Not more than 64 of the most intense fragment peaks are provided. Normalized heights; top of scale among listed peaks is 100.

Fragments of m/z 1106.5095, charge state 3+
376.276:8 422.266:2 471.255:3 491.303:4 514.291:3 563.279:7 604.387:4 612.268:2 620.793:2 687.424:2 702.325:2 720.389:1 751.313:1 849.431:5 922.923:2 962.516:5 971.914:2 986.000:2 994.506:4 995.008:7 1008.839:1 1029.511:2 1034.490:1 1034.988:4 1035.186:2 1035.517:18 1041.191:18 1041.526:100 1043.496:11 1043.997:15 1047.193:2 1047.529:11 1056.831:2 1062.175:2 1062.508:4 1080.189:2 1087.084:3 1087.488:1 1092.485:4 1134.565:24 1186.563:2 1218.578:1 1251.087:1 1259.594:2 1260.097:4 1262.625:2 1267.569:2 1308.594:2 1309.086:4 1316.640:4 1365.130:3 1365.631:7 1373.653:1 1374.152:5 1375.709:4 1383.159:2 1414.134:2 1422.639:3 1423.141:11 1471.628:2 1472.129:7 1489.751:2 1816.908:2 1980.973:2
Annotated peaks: 376.276 y1 +K[TMT6plex], 491.303 y2 +D, 604.387 y3 +I, 471.255 y5^2 +RT[Phospho], 612.268 y7^2 +S[Phospho]D, 751.313 y9^2 +YD, 971.914 y13^2, 1092.485 y16^2 +GAI, 720.389 b4, 849.431 b5 +E, 962.516 b6 +I, 1134.565 b8 +GD, 1262.625 b10 +GA, 1375.709 b11 +I, 1489.751 b12 +N, 1816.908 b15 +NNV, 1471.628 b23^2, 687.424 y4-H3PO4, 422.266 y5-H3PO4^2, 563.279 y7-H3PO4^2, 620.793 y8-H3PO4^2, 702.325 y9-H3PO4^2, 922.923 y13-H3PO4^2, 1043.496 y16-H3PO4^2, 1308.594 b21-H3PO4^2, 1365.130 b22-H3PO4^2, 1422.639 b23-H3PO4^2, 1043.997 y16-H3PO4^2 13C, 1309.086 b21-H3PO4^2 13C, 1365.631 b22-H3PO4^2 13C, 1472.129 b23^2 13C
Proposed peptide: [TMT6plex]-VNNYEIGDGAINNNVYDS[Phospho]DRT[Phospho]IDK[TMT6plex] (confidence 99%)
Modified residues: a TMT 6/10/11-plex tag on the N-terminus, phosphorylation on S18, phosphorylation on T21 and a TMT 6/10/11-plex tag on K24
Calculated mass: 3316.5056 Da
Error: +0.3 ppm
Cleavages seen: 13 of 23
Protein: VPS13 domain-containing protein, putative (PF3D7_1346400, C0H5H6)
Neutral mass: 3316.507 Da
Order not shown by the fragments: V1-Y4, G7-D8, G9-A10, N13-V15, Y16-D17, S18-D19, R20-T21

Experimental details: Species of origin: Plasmodium falciparum 3D7. Recorded for this sample: strain: 3D7 DiCre PP7-HA:loxP; material: schizonts (saponin-lysed parasite pellet); medium: RPMI 1640 with Albumax II in human erythrocytes; extract: SMOAC phosphopeptide enrichment, basic reversed-phase fractionation; tmt channels: vehicle (DMSO) vs rapamycin-induced PP7 disruption, 5 each; fraction: fraction 4. For digestion, trypsin was used. Instrument: Orbitrap Eclipse, CID.